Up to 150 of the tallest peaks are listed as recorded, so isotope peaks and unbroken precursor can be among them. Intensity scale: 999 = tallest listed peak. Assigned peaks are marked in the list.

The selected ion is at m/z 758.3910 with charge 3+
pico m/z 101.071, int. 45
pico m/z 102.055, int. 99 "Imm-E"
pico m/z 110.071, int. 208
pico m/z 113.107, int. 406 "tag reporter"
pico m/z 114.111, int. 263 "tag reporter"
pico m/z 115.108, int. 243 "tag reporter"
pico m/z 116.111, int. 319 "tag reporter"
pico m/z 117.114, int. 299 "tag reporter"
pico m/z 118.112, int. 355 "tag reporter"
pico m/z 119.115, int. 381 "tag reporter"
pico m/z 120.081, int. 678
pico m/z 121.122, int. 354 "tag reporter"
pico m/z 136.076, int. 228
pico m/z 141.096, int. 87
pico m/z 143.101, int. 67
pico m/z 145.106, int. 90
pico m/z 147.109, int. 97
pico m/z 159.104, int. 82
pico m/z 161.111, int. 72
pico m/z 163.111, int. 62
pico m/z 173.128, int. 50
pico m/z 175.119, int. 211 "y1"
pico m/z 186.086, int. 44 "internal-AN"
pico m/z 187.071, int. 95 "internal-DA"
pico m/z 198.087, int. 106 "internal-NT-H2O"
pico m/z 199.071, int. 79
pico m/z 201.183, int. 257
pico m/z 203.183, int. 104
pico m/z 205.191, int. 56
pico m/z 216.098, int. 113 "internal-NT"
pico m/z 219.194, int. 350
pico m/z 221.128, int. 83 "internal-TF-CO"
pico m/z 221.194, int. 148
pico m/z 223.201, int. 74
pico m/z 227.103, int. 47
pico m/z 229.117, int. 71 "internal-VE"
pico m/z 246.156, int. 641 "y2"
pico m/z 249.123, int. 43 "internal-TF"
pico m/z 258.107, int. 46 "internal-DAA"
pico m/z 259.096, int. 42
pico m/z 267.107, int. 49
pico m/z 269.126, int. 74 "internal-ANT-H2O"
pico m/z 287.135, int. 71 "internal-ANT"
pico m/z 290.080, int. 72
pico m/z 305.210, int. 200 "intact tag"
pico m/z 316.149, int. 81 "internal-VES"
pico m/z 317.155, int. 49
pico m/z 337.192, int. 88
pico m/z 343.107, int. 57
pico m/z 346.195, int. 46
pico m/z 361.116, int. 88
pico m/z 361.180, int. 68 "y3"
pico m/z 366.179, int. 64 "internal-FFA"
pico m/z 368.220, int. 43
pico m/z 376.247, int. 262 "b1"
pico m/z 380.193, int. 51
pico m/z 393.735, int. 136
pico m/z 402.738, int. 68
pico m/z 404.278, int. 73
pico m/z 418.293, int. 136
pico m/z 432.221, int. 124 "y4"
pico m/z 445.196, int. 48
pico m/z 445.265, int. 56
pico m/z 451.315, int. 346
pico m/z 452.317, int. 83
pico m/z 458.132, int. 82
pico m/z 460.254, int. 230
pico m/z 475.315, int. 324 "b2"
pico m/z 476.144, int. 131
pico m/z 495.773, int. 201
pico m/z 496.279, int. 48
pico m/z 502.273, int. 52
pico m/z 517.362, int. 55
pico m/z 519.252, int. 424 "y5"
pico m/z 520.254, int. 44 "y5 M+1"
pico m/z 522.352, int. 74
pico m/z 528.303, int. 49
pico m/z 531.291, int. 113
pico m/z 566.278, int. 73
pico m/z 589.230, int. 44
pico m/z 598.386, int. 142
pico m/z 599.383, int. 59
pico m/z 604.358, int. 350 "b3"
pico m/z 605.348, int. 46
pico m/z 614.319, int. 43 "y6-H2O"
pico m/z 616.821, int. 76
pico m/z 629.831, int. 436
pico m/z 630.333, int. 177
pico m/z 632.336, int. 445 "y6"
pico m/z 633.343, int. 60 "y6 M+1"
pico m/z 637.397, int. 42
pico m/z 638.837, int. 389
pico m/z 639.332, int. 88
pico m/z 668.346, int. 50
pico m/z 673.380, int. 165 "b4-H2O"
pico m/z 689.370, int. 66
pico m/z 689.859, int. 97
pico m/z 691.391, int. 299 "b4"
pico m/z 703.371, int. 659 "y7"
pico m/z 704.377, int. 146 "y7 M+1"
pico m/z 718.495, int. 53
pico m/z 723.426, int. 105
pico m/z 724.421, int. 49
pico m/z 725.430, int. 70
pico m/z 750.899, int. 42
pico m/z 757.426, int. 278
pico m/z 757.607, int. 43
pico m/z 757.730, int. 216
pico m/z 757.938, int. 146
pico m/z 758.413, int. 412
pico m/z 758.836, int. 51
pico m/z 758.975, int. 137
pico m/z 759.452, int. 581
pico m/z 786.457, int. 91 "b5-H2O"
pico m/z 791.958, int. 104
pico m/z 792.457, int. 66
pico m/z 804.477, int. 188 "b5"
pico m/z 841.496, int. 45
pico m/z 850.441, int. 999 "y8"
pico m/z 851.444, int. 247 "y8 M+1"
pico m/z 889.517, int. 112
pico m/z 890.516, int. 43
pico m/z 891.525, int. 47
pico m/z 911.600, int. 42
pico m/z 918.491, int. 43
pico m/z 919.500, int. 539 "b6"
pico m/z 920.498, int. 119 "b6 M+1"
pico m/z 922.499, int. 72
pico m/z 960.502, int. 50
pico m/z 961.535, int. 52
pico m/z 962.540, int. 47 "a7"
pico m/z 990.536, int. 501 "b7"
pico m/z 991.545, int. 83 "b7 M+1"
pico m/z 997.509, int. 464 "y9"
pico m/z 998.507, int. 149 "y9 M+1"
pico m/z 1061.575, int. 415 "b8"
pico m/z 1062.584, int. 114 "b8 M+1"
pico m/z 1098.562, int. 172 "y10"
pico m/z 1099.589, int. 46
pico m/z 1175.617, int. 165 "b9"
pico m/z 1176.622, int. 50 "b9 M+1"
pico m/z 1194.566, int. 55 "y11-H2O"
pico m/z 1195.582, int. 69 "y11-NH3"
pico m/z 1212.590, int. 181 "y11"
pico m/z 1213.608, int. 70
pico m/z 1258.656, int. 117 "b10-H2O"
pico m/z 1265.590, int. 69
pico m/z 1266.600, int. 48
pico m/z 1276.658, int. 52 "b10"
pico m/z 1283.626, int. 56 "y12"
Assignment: (itraq8)-AVESLDAANTFFAISADAR
Reliability: 99%
Next best: nothing close
PTMs: an iTRAQ 8-plex tag on the N-terminus; Formula: C93[13C]7H157N26[15N]O33; Monoisotopic mass: 2272.1642 Da; Mass error: -5.7 ppm; Explained intensity: 56%; Bond coverage: 18 of 18; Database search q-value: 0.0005; Protein match: Uncharacterized protein (PHATRDRAFT_46079, B7FZZ5); Residues: 47-65; Species: Phaeodactylum tricornutum; Precursor neutral mass: 2272.151 Da

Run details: The sample was prepared from Phaeodactylum tricornutum. Conditions of this sample: material: cells. Digestion was done with trypsin. Source instrument: LTQ Orbitrap Velos.